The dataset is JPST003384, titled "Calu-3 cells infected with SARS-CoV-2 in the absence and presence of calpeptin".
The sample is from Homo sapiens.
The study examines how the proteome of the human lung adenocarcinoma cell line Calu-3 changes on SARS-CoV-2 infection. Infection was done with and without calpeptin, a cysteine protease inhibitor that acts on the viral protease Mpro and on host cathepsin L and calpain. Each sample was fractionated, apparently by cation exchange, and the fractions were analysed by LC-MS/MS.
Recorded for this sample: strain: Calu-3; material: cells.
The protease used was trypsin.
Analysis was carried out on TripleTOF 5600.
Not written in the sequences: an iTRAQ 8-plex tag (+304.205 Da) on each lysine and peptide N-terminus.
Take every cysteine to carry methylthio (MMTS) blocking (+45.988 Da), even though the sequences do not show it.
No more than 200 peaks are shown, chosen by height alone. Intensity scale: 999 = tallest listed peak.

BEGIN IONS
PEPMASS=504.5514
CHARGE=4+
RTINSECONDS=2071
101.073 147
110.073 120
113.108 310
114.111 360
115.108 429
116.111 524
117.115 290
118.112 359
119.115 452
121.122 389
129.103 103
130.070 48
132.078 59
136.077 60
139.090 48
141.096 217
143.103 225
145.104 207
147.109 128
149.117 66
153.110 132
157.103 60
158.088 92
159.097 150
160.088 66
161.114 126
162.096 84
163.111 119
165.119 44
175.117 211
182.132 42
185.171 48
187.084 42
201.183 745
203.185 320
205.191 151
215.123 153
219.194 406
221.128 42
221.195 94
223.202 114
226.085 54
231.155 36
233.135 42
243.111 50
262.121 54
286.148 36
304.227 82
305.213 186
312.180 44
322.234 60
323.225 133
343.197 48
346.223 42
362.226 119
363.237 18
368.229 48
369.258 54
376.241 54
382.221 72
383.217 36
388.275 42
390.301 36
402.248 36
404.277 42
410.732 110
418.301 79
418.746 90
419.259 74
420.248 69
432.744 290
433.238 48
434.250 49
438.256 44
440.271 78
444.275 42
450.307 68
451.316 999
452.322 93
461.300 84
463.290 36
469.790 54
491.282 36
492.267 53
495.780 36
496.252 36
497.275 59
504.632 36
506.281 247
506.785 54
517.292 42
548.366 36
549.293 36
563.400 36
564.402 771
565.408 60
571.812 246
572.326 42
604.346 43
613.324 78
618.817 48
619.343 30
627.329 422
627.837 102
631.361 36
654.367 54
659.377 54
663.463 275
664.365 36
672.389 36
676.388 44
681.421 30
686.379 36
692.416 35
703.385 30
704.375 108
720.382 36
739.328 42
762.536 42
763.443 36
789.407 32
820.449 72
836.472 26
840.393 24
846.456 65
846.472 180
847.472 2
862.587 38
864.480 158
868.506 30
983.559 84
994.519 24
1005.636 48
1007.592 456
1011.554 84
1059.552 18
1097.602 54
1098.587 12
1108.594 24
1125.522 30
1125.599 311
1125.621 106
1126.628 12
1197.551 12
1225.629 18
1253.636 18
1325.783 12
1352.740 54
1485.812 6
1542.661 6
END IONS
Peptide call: RTNSTFNQVVLK
Probability: 0.99
Molecular formula: C75[13C]14H151N25[15N]2O25
Calculated monoisotopic mass: 2014.1785 Da
Precursor mass error: -1.0 ppm
Intensity explained: 45%
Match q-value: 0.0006
Protein: Large ribosomal subunit protein eL18 (RPL18, Q07020)
Organism: Homo sapiens
Precursor neutral mass: 2014.176 Da
Residues whose order the peaks leave open: R1-S4
Peaks accounted for:
| m/z | ion |
|---|---|
| 113.108 | reporter ion |
| 114.111 | reporter ion |
| 115.108 | reporter ion |
| 116.111 | reporter ion |
| 117.115 | reporter ion |
| 118.112 | reporter ion |
| 119.115 | reporter ion |
| 121.122 | reporter ion |
| 305.213 | intact tag |
| 382.221 | b4²⁺ |
| 432.744 | b5²⁺ |
| 451.316 | y1 |
| 452.322 | y1 13C |
| 497.275 | b6-H2O²⁺ |
| 506.281 | b6²⁺ |
| 506.785 | b6²⁺ 13C |
| 564.402 | y2 |
| 565.408 | y2 13C |
| 618.817 | b8-NH3²⁺ |
| 627.329 | b8²⁺ |
| 659.377 | b3-NH3 |
| 663.463 | y3 |
| 762.536 | y4 |
| 763.443 | b4 |
| 846.472 | b5-H2O |
| 847.472 | b5-H2O 13C |
| 864.480 | b5 |
| 983.559 | a6 |
| 994.519 | b6-NH3 |
| 1011.554 | b6 |
| 1097.602 | a7 |
| 1125.599 | b7 |
| 1253.636 | b8 |